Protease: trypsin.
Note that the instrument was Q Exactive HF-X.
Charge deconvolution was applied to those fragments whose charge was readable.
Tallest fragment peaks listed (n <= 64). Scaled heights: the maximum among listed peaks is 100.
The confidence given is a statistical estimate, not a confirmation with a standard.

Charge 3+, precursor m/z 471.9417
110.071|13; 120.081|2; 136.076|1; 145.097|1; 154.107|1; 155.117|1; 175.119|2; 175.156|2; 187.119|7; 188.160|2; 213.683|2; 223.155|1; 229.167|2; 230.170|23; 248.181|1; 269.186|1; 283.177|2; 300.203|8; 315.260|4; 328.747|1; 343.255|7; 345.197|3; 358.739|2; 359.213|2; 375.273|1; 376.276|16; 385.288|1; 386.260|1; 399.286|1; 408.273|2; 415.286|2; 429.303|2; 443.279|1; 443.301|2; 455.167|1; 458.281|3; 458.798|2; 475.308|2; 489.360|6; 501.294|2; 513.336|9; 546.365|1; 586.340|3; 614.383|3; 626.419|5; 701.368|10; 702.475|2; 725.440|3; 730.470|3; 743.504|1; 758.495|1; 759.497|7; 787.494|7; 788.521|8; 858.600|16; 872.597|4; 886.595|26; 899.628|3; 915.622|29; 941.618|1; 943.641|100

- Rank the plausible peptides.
  (tmt)-DLQDVTHK(tmt)
How sure: very high, 99%

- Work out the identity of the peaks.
  * 110.07 = imm H
* 230.17 = intact tag
* 345.20 = b1
* 376.28 = y1
* 458.28 = b2
* 513.34 = y2
* 586.34 = b3
* 614.38 = y3
* 701.37 = b4

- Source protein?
  Protein DOP1A (DOP1A, Q5JWR5), residues 1966 to 1973.

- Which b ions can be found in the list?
  b1, b2, b3 and b4.